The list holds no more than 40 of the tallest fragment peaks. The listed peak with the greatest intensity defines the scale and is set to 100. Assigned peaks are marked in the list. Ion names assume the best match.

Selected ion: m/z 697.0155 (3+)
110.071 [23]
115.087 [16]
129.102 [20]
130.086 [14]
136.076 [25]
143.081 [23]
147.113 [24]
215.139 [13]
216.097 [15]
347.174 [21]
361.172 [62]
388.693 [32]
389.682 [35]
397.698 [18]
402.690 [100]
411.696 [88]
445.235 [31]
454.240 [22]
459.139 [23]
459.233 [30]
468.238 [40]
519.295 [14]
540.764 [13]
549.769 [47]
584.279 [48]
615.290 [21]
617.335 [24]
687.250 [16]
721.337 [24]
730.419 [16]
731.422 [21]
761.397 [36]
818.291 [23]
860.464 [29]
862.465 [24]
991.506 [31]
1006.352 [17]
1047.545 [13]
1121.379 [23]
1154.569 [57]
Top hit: no peptide assigned

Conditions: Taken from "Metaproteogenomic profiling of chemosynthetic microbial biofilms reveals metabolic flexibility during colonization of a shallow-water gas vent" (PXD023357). Recorded for this sample: organism: microbial mat metagenome (Epsilon- and Gammaproteobacteria); material: filamentous microbial biofilm; setting: shallow-water marine gas vent, about 3 m depth; extract: total protein, Laemmli buffer and urea, in-gel trypsin digest; method: label-free nanoLC-MS/MS, C18, Q Exactive HF, data-dependent acquisition. Proteins were subjected to digestion with trypsin.